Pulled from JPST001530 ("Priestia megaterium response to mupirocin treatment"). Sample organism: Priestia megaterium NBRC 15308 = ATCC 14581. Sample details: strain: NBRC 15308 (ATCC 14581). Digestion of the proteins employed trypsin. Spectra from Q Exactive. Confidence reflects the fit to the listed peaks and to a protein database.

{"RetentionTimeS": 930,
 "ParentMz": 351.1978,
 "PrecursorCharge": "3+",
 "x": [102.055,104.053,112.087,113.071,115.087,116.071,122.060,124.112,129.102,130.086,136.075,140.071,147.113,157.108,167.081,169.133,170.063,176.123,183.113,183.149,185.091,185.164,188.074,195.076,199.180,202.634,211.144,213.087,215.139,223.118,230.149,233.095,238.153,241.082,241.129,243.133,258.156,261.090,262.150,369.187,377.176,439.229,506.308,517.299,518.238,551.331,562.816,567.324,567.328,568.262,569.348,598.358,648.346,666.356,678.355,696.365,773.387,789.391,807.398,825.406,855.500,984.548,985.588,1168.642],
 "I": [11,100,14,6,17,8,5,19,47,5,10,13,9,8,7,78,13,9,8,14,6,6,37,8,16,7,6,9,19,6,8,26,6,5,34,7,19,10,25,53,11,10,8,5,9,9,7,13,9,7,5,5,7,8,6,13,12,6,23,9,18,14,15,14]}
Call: IIEETYRK 0.90
Mods: none
Precursor error: +0.6 ppm
Explained intensity: 18%
From protein: Glyoxalase/Bleomycin resistance /Dioxygenase superfamily protein (BG04_3490, A0A0B6AVM5)
Measured neutral mass: 1050.572 Da
Assignments: 147.11 is y1+ | 567.32 is y4+ | 696.37 is y5+ | 825.41 is y6+ | 129.10 is y1-H2O+ | 130.09 is y1-NH3+ | 678.36 is y5-H2O+ | 807.40 is y6-H2O+ | 199.18 is a2+ | 102.06 is Imm-E | 112.09 is Imm-R-NH3 | 136.08 is Imm-Y